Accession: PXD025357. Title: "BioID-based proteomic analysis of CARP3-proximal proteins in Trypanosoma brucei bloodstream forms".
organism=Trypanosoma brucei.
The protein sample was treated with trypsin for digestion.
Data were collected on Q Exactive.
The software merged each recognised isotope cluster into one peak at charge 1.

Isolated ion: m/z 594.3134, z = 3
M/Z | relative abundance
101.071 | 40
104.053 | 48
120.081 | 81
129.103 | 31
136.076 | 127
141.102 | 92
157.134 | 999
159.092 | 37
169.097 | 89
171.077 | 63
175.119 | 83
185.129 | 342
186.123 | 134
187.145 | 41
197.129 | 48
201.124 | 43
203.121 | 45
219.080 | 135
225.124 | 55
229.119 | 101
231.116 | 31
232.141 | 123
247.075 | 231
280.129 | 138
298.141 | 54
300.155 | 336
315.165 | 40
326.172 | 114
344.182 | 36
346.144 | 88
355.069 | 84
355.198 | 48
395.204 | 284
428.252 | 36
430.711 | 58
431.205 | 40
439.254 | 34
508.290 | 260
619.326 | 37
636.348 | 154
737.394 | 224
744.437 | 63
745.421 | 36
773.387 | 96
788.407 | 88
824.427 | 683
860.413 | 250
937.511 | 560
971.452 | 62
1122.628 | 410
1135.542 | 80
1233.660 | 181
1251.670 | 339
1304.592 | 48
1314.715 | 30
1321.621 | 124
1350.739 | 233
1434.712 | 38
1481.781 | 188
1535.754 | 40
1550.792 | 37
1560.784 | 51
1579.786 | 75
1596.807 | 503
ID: ALDMVEK(+57.02)LSTQLYGR (85%); else other (15%)
Formula: C77H129N21O25S | Calculated mass: 1779.9189 Da | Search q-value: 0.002 | Protein's organism: Trypanosoma brucei | Precursor neutral mass: 1779.918 Da
Peak assignments: 157.134 [a2+]; 824.427 [y7+]; 937.511 [y8+]; 1596.807 [y13+]; 1122.628 [y9+]; 185.129 [b2+]; 1251.670 [y10+]; 300.155 [b3+]; 395.204 [y3+]; 508.290 [y4+]; 1350.739 [y11+]; 247.075 [DM internal]; 737.394 [y6+]; 1481.781 [y12+]; 1233.660 [y10-H2O+]; 636.348 [y5+]; 219.080 [DM-CO internal]; 136.076 [Imm-Y]; 232.141 [y2+]; 229.119 [LD internal]; 346.144 [DMV internal]; 175.119 [y1+]; 1579.786 [y13-NH3+]; 104.053 [Imm-M]; 203.121 [MV-CO internal]; 201.124 [LS internal]; 101.071 [Imm-Q]; 315.165 [EK(+57.02) internal]; 619.326 [y5-NH3+]; 428.252 [EK(+57.02)L internal]; 231.116 [MV internal]